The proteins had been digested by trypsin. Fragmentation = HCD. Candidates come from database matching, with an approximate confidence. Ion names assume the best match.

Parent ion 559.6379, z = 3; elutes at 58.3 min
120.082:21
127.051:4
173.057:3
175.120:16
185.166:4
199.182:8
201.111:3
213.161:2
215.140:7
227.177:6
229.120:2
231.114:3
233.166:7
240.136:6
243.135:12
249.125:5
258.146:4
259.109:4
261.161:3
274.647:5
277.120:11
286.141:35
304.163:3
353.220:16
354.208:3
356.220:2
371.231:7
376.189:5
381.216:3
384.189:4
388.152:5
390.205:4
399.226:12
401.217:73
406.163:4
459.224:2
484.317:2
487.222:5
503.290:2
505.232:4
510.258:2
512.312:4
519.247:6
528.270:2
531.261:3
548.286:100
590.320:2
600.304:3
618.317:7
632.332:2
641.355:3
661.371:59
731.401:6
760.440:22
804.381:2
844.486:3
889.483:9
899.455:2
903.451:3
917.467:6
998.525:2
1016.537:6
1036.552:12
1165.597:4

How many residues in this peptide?
Its length is 14 residues.

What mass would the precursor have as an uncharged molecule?
First m/z − 1.00728, then × 3: 1675.892 Da.

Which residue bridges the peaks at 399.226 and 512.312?
The match is leucine or isoleucine (L/I): gap 113.086, residue mass 113.084.

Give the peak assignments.
175.120 [y1], 304.163 [y2], 401.217 [y3], 201.111 [y3 2+], 548.286 [y4], 274.647 [y4 2+], 661.371 [y5], 760.440 [y6], 889.483 [y7], 1036.552 [y8], 1165.597 [y9], 173.057 [b2], 286.141 [b3], 399.226 [b4], 512.312 [b5], 641.355 [b6], 917.467 [b8], 1016.537 [b9], 384.189 [y3-NH3], 531.261 [y4-NH3], 381.216 [b4-H2O], 899.455 [b8-H2O], 998.525 [b9-H2O], 258.146 [a3], 371.231 [a4], 484.317 [a5], 185.166 [int VI-CO], 199.182 [int LI-CO], 213.161 [int VI], 215.140 [int IE-CO], 227.177 [int LI], 229.120 [int DL], 233.166 [int IF-CO], 243.135 [int IE], 249.125 [int EF-CO], 259.109 [int EF-H2O], 261.161 [int IF], 277.120 [int EF], 356.220 [int IIE], 376.189 [int FEV], 388.152 [int EFE-H2O], 390.205 [int IEF], 406.163 [int EFE], 503.290 [int IIEF], 505.232 [int EFEV], 519.247 [int IEFE], 120.082 [immonium F]

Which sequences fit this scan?
GDLIIEFEVIFPER, 0.99

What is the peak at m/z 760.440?
Ion: y6. m/z: 760.440. Corresponds to the last 6 residues (VIFPER), charge 1+.

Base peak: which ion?
Ion y4 is the peak at m/z 548.286: the last 4 residues (FPER), charge 1+.